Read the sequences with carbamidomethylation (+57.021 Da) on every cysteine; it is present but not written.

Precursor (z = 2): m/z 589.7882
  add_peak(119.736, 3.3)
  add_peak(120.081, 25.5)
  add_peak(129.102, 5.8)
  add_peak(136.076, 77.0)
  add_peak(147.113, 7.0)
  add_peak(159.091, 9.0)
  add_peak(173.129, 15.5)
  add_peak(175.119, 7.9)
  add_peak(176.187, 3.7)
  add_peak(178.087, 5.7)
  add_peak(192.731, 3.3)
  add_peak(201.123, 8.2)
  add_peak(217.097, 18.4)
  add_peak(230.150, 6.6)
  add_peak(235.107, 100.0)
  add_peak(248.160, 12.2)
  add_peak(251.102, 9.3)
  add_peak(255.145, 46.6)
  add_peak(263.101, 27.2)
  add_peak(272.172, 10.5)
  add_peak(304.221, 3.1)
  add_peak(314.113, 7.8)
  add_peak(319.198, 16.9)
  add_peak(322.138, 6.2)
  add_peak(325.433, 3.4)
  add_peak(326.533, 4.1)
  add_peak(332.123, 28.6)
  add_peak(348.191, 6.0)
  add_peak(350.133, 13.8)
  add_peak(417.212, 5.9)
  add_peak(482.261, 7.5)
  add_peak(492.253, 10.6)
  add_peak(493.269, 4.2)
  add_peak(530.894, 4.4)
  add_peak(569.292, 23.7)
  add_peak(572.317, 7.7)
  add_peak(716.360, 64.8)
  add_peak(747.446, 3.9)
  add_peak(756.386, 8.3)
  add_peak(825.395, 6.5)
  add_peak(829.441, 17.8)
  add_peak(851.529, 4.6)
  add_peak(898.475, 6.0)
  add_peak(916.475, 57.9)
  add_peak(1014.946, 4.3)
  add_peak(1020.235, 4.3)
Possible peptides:
1. (ac)-GYSIFSYATK | 99%
Molecular formula: C56H79N11O17
Monoisotopic mass: 1177.5655 Da
Intensity explained: 74%
Bond coverage: 8 of 9
Source protein: C-reactive protein (CRP, P02741)
Protein positions: 66-75
Taxon: Homo sapiens
Residues whose order the peaks leave open: G1-Y2
Ion assignments: 120.081 [imm. F], 129.102 [y(1)-H2O+], 136.076 [imm. Y], 147.113 [y(1)+], 173.129 [SI-CO internal], 201.123 [SI internal], 230.150 [y(2)-H2O+], 235.107 [a(2)+], 248.160 [y(2)+], 251.102 [YS internal], 263.101 [b(2)+], 319.198 [y(3)+], 322.138 [a(3)+], 332.123 [b(3)-H2O+], 348.191 [SIF internal], 350.133 [b(3)+], 482.261 [y(4)+], 569.292 [y(5)+], 716.360 [y(6)+], 829.441 [y(7)+], 898.475 [y(8)-H2O+], 916.475 [y(8)+]

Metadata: Derived from Homo sapiens. The peptides come from proteins digested with trypsin. Fragmented using HCD.